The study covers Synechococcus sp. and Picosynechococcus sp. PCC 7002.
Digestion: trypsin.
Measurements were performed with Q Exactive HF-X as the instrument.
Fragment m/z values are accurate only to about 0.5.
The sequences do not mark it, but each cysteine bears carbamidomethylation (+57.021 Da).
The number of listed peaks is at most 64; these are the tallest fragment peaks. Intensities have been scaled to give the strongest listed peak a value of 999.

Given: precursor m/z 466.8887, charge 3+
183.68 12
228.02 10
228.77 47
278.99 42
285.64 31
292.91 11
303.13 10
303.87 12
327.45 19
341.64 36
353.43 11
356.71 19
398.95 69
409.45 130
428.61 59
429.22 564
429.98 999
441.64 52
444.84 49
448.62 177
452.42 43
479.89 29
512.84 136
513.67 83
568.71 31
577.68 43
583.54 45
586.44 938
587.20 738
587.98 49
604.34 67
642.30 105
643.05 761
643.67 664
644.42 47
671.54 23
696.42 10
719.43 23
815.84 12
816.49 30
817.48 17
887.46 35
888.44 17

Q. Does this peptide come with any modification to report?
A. No, none to report.

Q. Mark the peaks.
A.
* 429.22 = y10+++
* 479.89 = b9++
* 512.84 = y8++
* 583.54 = b6
* 586.44 = y9++ or y4-H2O
* 604.34 = y4
* 643.05 = y10++
* 671.54 = y11++
* 719.43 = y5
* 816.49 = y6
* 817.48 = y6 13C
* 887.46 = y7
* 888.44 = y7 13C

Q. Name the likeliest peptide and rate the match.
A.
  GGLFHAPDYYMK, probability 99%